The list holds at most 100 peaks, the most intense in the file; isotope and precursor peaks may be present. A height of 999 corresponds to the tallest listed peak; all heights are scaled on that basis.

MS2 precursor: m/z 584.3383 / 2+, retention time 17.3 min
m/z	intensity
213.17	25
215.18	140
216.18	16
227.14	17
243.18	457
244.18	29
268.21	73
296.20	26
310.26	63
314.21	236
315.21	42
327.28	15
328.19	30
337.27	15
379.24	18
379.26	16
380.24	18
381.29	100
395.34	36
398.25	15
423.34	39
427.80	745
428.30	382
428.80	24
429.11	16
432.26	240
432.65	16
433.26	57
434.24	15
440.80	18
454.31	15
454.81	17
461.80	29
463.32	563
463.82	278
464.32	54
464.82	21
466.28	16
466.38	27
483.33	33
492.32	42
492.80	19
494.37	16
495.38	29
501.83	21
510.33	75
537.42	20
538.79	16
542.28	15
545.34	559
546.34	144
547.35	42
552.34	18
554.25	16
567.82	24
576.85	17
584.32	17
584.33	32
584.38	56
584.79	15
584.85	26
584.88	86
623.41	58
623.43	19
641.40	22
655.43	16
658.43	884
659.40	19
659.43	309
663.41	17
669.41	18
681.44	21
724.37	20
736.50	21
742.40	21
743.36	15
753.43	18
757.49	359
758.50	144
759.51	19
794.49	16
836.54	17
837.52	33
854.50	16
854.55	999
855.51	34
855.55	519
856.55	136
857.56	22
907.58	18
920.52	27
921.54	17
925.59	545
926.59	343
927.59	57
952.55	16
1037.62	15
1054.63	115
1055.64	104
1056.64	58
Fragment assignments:
- 432.26: y3+
- 545.34: y4+
- 658.43: y5+
- 757.49: y6+
- 854.55: y7+
- 427.80: y7++
- 925.59: y8+
- 463.32: y8++
- 1054.63: y9+
- 243.18: b2+
- 314.21: b3+
- 510.33: b5+
- 623.41: b6+
- 736.50: b7+
- 641.40: y5-NH3+
- 837.52: y7-NH3+
- 296.20: b3-H2O+
- 492.32: b5-H2O+
- 215.18: a2+
- 546.34: y4+ M+1
- 659.40: y5+ M+1
- 758.50: y6+ M+1
- 855.51: y7+ M+1
- 926.59: y8+ M+1
Potential peptides:
1) IEAPVLLQER | near certain
Chemical formula: C52H90N14O16
Mass error: -3.3 ppm
Share of listed intensity explained: 65%
Cleavages seen: 7 of 9
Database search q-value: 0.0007
Protein: Iron transport multicopper oxidase FET5 (FET5, P43561)
Neutral mass: 1166.662 Da
Specificity: one end was not made by the enzyme
Residues whose order the peaks leave open: Q8-R10

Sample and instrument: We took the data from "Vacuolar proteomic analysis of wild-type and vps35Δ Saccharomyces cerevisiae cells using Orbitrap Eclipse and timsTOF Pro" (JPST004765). Sample organism: Saccharomyces cerevisiae. Recorded for this sample: strain: BY4741; material: isolated vacuoles; genotype: wild type; time: stationary phase. Protease used: trypsin. Fragment masses are of low resolution, good to about 0.5 m/z.